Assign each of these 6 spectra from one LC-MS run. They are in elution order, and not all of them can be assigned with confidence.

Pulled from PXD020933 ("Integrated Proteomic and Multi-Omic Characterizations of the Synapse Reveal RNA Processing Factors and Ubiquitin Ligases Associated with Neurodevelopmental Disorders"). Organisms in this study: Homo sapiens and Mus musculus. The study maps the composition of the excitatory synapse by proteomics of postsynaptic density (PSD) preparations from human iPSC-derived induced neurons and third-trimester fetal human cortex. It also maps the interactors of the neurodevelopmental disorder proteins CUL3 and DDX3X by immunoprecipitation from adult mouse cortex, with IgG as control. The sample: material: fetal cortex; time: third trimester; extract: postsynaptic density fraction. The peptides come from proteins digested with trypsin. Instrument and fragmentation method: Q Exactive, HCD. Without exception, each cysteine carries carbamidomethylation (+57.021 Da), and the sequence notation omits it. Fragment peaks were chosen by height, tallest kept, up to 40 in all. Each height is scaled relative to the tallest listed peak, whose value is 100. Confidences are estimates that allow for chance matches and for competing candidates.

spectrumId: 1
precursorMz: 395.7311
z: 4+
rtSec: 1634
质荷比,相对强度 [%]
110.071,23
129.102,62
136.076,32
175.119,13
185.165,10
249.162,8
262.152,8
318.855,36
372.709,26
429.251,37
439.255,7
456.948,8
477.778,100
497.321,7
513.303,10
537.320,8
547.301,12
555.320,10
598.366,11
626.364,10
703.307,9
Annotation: 175.119 [y1 +R] | 372.709 [y7(2+)] | 429.251 [y8(2+) +L] | 477.778 [y9(2+) +P] | 318.855 [y9(3+)] | 555.320 [b5] | 626.364 [b6 +A] | 537.320 [b5-H2O] | 598.366 [a6]
Leading candidate: RPTLSAPLARPTSGR (fairly high)
Precursor error: -0.1 ppm; Explained intensity: 56%; Protein: Dynamin-3 (DNM3, Q9UQ16); Organism: Homo sapiens

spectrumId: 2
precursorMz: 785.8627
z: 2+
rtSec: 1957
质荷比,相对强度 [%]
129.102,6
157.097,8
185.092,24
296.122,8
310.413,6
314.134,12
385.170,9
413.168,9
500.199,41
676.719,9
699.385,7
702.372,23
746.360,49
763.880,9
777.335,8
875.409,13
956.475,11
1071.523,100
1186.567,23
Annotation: 746.360 [y7] | 875.409 [y8 +E] | 1071.523 [y10 +PV] | 185.092 [b2 +SP] | 314.134 [b3 +E] | 385.170 [b4 +A] | 500.199 [b5 +D] | 296.122 [b3-H2O] | 157.097 [a2] | 413.168 [int. PEAD]
Leading candidate: SPEADPVEPACGVSR (fairly high)
Precursor error: +1.0 ppm; Explained intensity: 73%; Protein: Protein FAM110B (FAM110B, Q8TC76); Organism: Homo sapiens

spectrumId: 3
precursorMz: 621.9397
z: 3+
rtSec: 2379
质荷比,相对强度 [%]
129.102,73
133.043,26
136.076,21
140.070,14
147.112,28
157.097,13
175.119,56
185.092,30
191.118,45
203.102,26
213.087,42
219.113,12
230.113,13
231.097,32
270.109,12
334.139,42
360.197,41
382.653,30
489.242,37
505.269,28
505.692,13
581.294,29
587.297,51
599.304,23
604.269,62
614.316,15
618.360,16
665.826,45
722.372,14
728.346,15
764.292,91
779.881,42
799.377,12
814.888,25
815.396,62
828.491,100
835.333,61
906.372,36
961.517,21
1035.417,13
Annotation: 175.119 [y1 +R] | 360.197 [y3 +GQ] | 489.242 [y4 +E] | 604.269 [y5 +D] | 764.292 [y6 +C] | 382.653 [y6(2+)] | 835.333 [y7 +A] | 906.372 [y8 +A] | 1035.417 [y9 +E] | 231.097 [b2 +ET] | 599.304 [b6] | 213.087 [b2-H2O] | 581.294 [b6-H2O] | 203.102 [a2] | 133.043 [imm. C(cam)]
Leading candidate: ETPTGLTEEAACDEGQR (high)
Precursor error: +1.1 ppm; Explained intensity: 44%; Protein: Ankyrin-2 (ANK2, Q01484); Organism: Homo sapiens

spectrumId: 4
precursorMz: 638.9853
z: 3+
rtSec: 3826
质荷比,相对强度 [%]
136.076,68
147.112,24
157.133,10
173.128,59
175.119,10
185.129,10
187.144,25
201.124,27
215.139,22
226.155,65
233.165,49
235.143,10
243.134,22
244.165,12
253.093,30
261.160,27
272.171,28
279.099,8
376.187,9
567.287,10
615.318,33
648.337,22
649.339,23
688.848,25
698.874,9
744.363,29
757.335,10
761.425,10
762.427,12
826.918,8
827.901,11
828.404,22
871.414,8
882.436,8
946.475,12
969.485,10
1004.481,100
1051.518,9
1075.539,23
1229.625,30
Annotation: 175.119 [y1 +R] | 744.363 [y7] | 1004.481 [y9 +PY] | 1229.625 [y11 +PK] | 615.318 [y11(2+)] | 688.848 [y12(2+) +F] | 827.901 [y14(2+) +DY] | 261.160 [b2 +LF] | 376.187 [b3 +D] | 233.165 [a2] | 226.155 [int. PK] | 279.099 [int. DY] | 136.076 [imm. Y]
Leading candidate: LFDYFPKPYPNSEAAR (fairly high)
Precursor error: +1.5 ppm; Explained intensity: 49%; Protein: Cytochrome c1, heme protein, mitochondrial (CYC1, P08574); Organism: Homo sapiens

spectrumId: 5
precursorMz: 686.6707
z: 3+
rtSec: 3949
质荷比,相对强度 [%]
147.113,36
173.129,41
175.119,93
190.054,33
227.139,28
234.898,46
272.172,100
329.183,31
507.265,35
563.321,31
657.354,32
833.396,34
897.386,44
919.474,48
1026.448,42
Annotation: 175.119 [y1 +R] | 507.265 [y4 +NAF] | 897.386 [y7 +DM(ox)Q] | 1026.448 [y8 +E] | 919.474 [b8] | 833.396 [b14(2+)]
Leading candidate: IKSDYAQLLEDM(ox)QNAFR (fairly high)
Precursor error: +0.7 ppm; Explained intensity: 44%; Protein: V-type proton ATPase catalytic subunit A (ATP6V1A, P38606); Organism: Homo sapiens

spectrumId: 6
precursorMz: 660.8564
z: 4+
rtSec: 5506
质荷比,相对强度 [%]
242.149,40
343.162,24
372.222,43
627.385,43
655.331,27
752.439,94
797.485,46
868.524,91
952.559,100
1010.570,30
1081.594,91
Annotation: 372.222 [y4] | 627.385 [y7 +AAI] | 797.485 [y9 +GI] | 868.524 [y10 +A] | 343.162 [b4] | 655.331 [b8] | 242.149 [int. AVA]
Leading candidate: AAEAVAAAVGTGATTAAVM(ox)AAAGIAAIGPAK (low)